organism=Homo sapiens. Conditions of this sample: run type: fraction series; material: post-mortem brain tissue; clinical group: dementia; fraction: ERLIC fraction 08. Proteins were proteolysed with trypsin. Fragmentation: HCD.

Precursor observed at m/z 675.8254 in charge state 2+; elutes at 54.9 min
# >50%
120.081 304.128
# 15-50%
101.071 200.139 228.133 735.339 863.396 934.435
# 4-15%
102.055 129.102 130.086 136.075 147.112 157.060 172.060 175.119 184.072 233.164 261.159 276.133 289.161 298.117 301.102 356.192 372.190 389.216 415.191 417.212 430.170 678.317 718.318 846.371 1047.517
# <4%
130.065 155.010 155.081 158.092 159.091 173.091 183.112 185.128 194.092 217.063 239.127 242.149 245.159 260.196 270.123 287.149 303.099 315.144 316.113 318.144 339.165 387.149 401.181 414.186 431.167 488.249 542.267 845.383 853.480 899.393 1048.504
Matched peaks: 175.119: y1, 289.161: y2, 678.317: y5, 735.339: y6, 863.396: y7, 934.435: y8, 1047.517: y9, 157.060: b1, 304.128: b2, 417.212: b3, 488.249: b4, 158.092: y1-NH3, 401.181: y3-NH3, 718.318: y6-NH3, 845.383: y7-H2O, 846.371: y7-NH3, 276.133: a2, 389.216: a3, 155.081: internal GP, 185.128: internal IA, 233.164: internal FI-CO, 261.159: internal FI, 318.144: internal GPY, 101.071: Imm-Q, 102.055: Imm-E, 120.081: Imm-F, 136.075: Imm-Y
Top hit: [+42.0106]-NFIAQGPYENR
Conf.: almost certain, 99%
Calculated monoisotopic mass: 1349.6364 Da; Share of listed intensity explained: 67%; Bonds covered: 8 of 10; Protein: V-type proton ATPase subunit B, brain isoform (ATP6V1B2, P21281); Location: 461-471; Stretches of unproven order: P7-E9